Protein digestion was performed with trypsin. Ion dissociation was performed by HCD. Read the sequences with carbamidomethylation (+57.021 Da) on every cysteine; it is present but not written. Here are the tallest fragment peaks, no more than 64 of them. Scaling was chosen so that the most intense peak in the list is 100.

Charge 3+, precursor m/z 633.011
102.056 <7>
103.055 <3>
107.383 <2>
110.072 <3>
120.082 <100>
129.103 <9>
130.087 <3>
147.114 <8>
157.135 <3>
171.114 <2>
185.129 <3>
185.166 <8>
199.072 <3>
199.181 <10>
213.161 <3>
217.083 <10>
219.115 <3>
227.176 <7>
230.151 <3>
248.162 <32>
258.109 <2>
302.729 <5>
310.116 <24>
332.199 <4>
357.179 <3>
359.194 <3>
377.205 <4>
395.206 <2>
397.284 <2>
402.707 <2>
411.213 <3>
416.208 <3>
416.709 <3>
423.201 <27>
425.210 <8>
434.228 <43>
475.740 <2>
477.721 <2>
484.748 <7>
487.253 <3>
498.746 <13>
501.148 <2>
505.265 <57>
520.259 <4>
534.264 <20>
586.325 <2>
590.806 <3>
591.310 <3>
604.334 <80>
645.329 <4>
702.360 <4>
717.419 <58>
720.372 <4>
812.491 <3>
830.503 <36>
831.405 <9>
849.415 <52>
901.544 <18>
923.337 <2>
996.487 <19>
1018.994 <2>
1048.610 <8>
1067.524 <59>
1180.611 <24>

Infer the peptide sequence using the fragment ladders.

Since the precursor at m/z 633.011 has charge 3+, its neutral mass is 1896.011 Da.

With water plus a proton (19.018) as the starting point, the y ladder from the C-terminus reads:
y1 147.114: +128.096 = K
y2 248.162: +101.048 = T
y3 377.205: +129.043 = E
y4 434.228: +57.023 = G
y5 505.265: +71.037 = A
y6 604.334: +99.069 = V
y7 717.419: +113.085 = L/I
y8 830.503: +113.084 = L/I
y9 901.544: +71.041 = A
y10 1048.610: +147.066 = F
Last y -> MH+ (whole peptide): 848.41 = a gap that this step does not resolve

b series (read from the N-terminus; start 1.007, a proton):
b 310.116: +309.109 = a gap that this step does not resolve
b 423.201: +113.085 = L/I
b 520.259: +97.058 = P
b 720.372: +200.113 = possibly L/I + S, or T + V (order not shown)
b 849.415: +129.043 = E
b 996.487: +147.072 = F
b 1067.524: +71.037 = A
b 1180.611: +113.087 = L/I

Putting the steps together: (309.109 Da)LP(200.113 Da)EFALLVAGETK. This is not a full sequence. I and L are not distinguished.

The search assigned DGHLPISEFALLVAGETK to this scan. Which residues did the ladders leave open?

309.109 Da is DGH, whose residues add up to 309.107.
200.113 Da is IS, whose residues add up to 200.116.
The whole peptide comes to 1895.999 Da, against 1896.011 measured.

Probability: 99%
Peak labels: immonium E at 102.056; immonium H at 110.072; immonium F at 120.082; y1-H2O at 129.103; y1-NH3 at 130.087; y1 at 147.114; internal-AL-CO at 157.135; internal-VA at 171.114; internal-AL at 185.129; internal-LV-CO at 185.166; internal-SE-H2O at 199.072; internal-LL-CO at 199.181; internal-LV at 213.161; internal-SE at 217.083; internal-FA at 219.115; internal-LL at 227.176; y2-H2O at 230.151; y2 at 248.162; internal-AGE at 258.109; b3 at 310.116; internal-FAL at 332.199; internal-VAGE at 357.179; y3-H2O at 359.194; y3 at 377.205; a4 at 395.206; internal-ALLV at 397.284; b8-H2O++ at 416.208; b4 at 423.201; b8++ at 425.210; y4 at 434.228; y5-H2O at 487.253; b9++ at 498.746; y5 at 505.265; b5 at 520.259; b10++ at 534.264; y6-H2O at 586.325; b11++ at 590.806; b11++ isotope at 591.310; y6 at 604.334; internal-PISEFA at 645.329; b7-H2O at 702.360; y7 at 717.419; b7 at 720.372; y8-H2O at 812.491; y8 at 830.503; b8-H2O at 831.405; b8 at 849.415; y9 at 901.544; b9 at 996.487; y10 at 1048.610; b10 at 1067.524; b11 at 1180.611